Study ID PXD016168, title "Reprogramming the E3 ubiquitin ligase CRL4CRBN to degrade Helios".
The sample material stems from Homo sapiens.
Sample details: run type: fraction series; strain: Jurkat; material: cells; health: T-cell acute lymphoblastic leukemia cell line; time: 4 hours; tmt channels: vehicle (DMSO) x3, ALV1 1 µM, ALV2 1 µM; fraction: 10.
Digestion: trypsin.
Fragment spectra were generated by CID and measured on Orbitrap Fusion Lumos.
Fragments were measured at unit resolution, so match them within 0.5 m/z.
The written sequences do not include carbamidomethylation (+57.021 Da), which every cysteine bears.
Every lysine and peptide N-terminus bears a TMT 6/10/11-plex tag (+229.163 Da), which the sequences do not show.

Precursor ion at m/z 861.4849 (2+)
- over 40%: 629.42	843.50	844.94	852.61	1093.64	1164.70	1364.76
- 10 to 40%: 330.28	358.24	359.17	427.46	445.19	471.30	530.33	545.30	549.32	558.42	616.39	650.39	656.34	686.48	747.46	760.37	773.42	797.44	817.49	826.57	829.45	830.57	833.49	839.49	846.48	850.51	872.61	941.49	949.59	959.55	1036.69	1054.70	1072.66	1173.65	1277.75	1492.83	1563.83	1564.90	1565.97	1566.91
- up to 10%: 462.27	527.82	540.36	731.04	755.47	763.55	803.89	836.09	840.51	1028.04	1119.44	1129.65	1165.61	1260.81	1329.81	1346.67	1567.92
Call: QSIAGSVSITSLSSR
Confidence: high, 99%
Formula: C69[13C]4H129N20[15N]O26
Monoisotopic mass: 1720.9522 Da
Cleavages seen: 11 of 14
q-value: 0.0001
From protein: Uncharacterized protein FLJ45252 (Q6ZSR9)
Neutral mass: 1720.955 Da
Assignments: 1164.70 is y12 | 852.61 is precursor-H2O^2+ | 1093.64 is y11 | 1364.76 is y14 | 629.42 is b4 | 558.42 is b3 | 445.19 is b2 or y4-NH3 | 1277.75 is y13 | 833.49 is y8-NH3 | 850.51 is y8 | 358.24 is b1 | 773.42 is b6 | 1036.69 is y10 | 530.33 is a3 | 686.48 is b5 | 872.61 is b7 | 941.49 is b8-H2O | 1173.65 is b10 | 1072.66 is b9 | 549.32 is y5 | 949.59 is y9 | 959.55 is b8 | 650.39 is y6 | 1054.70 is b9-H2O | 330.28 is a1 | 1260.81 is b11 | 763.55 is y7 | 540.36 is b3-H2O | 1165.61 is y12 isotope | 462.27 is y4 | 755.47 is b6-H2O